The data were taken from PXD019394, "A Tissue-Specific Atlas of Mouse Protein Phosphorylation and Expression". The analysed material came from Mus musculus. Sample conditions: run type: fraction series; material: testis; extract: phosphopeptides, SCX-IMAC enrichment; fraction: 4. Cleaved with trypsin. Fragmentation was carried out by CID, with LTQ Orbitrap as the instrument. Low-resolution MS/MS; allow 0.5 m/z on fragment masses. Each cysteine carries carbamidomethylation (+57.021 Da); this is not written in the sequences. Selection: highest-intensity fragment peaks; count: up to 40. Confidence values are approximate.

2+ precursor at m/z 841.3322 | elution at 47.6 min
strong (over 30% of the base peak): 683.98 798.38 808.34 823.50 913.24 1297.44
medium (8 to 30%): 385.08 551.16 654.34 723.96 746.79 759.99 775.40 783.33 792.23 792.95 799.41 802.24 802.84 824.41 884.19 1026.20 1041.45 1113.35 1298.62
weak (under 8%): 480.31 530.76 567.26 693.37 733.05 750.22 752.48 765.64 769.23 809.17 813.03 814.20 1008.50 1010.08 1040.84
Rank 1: GCS[Phospho]PSSLDGSSSFWK
Confidence in the match: good
PTMs: phosphorylation on S3
Elemental formula: C68H101N18O28PS
Cleavages seen: 10 of 14
Taxon: Mus musculus
Assignments: y13-H3PO4++ at 683.98, y7 at 798.38, y8 at 913.24, y12 at 1297.44, b8 at 884.19, y10 at 1113.35, y5 at 654.34, y12 isotope at 1298.62, p-H3PO4++ at 792.23, y7 isotope at 799.41, y9 at 1026.20, b5-H2O at 551.16, b3 at 385.08, y13++ at 733.05, y3 at 480.31, y4 at 567.26, b10-H2O at 1010.08, b7 at 769.23, y14++ at 813.03, y9-H2O at 1008.50